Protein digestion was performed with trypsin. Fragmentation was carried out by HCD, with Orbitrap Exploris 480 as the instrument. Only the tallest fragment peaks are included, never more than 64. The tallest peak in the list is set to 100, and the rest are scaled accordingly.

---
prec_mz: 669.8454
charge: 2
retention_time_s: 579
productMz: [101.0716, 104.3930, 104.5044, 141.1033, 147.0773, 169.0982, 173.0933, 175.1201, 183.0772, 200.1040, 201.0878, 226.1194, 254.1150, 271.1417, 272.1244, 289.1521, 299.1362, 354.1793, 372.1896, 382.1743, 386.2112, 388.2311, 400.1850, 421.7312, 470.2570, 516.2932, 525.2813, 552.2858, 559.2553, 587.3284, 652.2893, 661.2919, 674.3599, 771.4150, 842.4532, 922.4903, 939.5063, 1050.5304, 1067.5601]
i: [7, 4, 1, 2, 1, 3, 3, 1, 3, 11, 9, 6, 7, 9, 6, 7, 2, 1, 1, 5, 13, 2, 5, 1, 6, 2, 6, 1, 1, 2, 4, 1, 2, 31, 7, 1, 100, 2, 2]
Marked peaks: 101.0716 [imm. Q], 141.1033 [int. PA-28], 169.0982 [int. PA], 173.0933 [a2], 175.1201 [y1], 183.0772 [b2-18], 200.1040 [int. AQ], 201.0878 [b2], 226.1194 [int. QP], 254.1150 [b3-18], 271.1417 [int. AAQ], 272.1244 [b3], 372.1896 [a4], 382.1743 [b4-18], 386.2112 [y8^2], 388.2311 [y4], 400.1850 [b4], 421.7312 [y9^2], 470.2570 [y10^2], 516.2932 [y5], 525.2813 [y11-18^2], 587.3284 [y6], 674.3599 [y7], 771.4150 [y8], 842.4532 [y9], 939.5063 [y10], 1050.5304 [y11-17], 1067.5601 [y11]
Match: EAAQPAPSAQAAAR (confidence 99%)
Chemical formula: C55H91N19O20; Calculated monoisotopic mass: 1337.6688 Da; Mass error: +5.6 ppm; Share of listed intensity explained: 91%; Bonds covered: 10 of 13; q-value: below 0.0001; Protein: Protein TolQ (C3Y92_14125, A0A4P6HNF4); Position in protein: 232-245; Precursor neutral mass: 1337.676 Da; Residues the ladder does not order: E1-A2